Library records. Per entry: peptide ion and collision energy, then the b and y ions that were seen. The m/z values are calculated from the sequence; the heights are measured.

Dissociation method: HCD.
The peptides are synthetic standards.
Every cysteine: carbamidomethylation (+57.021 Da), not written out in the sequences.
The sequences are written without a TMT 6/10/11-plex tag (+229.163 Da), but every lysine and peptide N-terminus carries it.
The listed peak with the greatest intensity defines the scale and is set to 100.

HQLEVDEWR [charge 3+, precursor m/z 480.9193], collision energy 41
* 175.119;31 <y1+>
* 184.118;19 <b1++>
* 248.147;44 <b2++>
* 304.690;5 <b3++>
* 361.198;54 <y2+>
* 367.229;100 <b1+>
* 369.211;3 <b4++>
* 490.241;29 <y3+>
* 495.288;52 <b2+>
* 605.268;21 <y4+>
* 608.372;7 <b3+>
* 704.336;16 <y5+>
* 737.414;4 <b4+>
* 833.379;11 <y6+>
* 946.463;3 <y7+>

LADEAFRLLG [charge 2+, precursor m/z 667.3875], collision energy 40
* 189.123;18 <y2+>
* 302.207;3 <y3+>
* 343.254;60 <b1+>
* 414.291;25 <b2+>
* 458.309;10 <y4+>
* 516.787;58 <b7++>
* 529.318;100 <b3+>
* 573.329;10 <b8++>
* 605.377;10 <y5+>
* 629.871;4 <b9++>
* 658.361;77 <b4+>
* 676.414;39 <y6+>
* 729.398;92 <b5+>
* 805.457;81 <y7+>
* 876.466;24 <b6+>
* 920.484;13 <y8+>
* 991.521;31 <y9+>

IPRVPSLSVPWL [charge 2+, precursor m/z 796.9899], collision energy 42
* 318.181;89 <y2+>
* 343.254;76 <b1+>
* 415.234;56 <y3+>
* 440.284;15 <b6++>
* 496.826;17 <b7++>
* 514.302;2 <y4+>
* 540.342;100 <b8++>
* 589.877;25 <b9++>
* 596.408;21 <b3+>
* 638.403;13 <b10++>
* 695.477;7 <b4+>
* 731.443;1 <b11++>
* 879.561;5 <b6+>
* 992.645;7 <b7+>
* 1079.677;44 <b8+>
* 1178.746;16 <b9+>
* 1250.726;14 <y11+>

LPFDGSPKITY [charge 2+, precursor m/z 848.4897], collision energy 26
* 343.254;98 <b1+>
* 440.307;1 <b2+>
* 587.375;6 <b3+>
* 628.840;2 <y9++>
* 650.887;10 <b8++>
* 677.366;38 <y10++>
* 702.402;95 <b4+>
* 707.429;31 <b9++>
* 757.953;24 <b10++>
* 759.424;2 <b5+>
* 846.456;8 <b6+>
* 850.524;18 <y5+>
* 937.556;3 <y6+>
* 994.577;97 <y7+>
* 1109.604;13 <y8+>
* 1256.672;4 <y9+>
* 1353.725;100 <y10+>

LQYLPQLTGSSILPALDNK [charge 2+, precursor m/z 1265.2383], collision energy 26
* 490.319;44 <y2+>
* 634.376;22 <b3+>
* 747.460;100 <b4+>
* 886.520;56 <y6+>
* 999.604;22 <y7+>
* 1085.656;11 <b7+>
* 1783.016;11 <y15+>

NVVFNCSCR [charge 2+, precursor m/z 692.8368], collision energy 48
* 175.119;43 <y1+>
* 335.150;10 <y2+>
* 344.213;100 <b1+>
* 422.182;4 <y3+>
* 443.282;84 <b2+>
* 542.350;61 <b3+>
* 582.212;9 <y4+>
* 689.418;15 <b4+>
* 696.255;4 <y5+>
* 803.461;7 <b5+>
* 843.324;5 <y6+>
* 942.392;3 <y7+>

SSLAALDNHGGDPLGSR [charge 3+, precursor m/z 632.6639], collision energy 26
* 175.119;7 <y1+>
* 262.151;1 <y2+>
* 317.202;1 <b1+>
* 319.172;3 <y3+>
* 404.234;1 <b2+>
* 448.223;22 <y9++>
* 505.244;31 <y10++>
* 517.318;3 <b3+>
* 529.309;93 <y5+>
* 562.758;4 <y11++>
* 569.806;22 <b9++>
* 588.355;12 <b4+>
* 598.317;15 <b10++>
* 619.300;5 <y12++>
* 626.828;3 <b11++>
* 644.336;2 <y6+>
* 654.818;2 <y13++>
* 659.393;19 <b5+>
* 684.341;100 <b12++>
* 701.358;10 <y7+>
* 732.868;2 <b13++>
* 758.379;46 <y8+>
* 772.477;8 <b6+>
* 790.395;2 <y16++>
* 817.920;2 <b15++>
* 861.436;4 <b16++>
* 887.504;27 <b7+>
* 895.438;6 <y9+>
* 1001.547;21 <b8+>
* 1009.481;3 <y10+>
* 1124.508;3 <y11+>

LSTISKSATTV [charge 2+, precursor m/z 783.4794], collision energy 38
* 219.134;7 <y2+>
* 343.254;98 <b1+>
* 430.286;43 <b2+>
* 531.334;58 <b3+>
* 544.858;49 <b6++>
* 588.374;67 <b7++>
* 623.892;83 <b8++>
* 644.418;45 <b4+>
* 674.416;100 <b9++>
* 724.940;50 <b10++>
* 731.450;25 <b5+>
* 835.509;18 <y6+>
* 922.541;40 <y7+>
* 1035.625;15 <y8+>
* 1136.672;15 <y9+>
* 1223.704;43 <y10+>
* 1246.777;2 <b8+>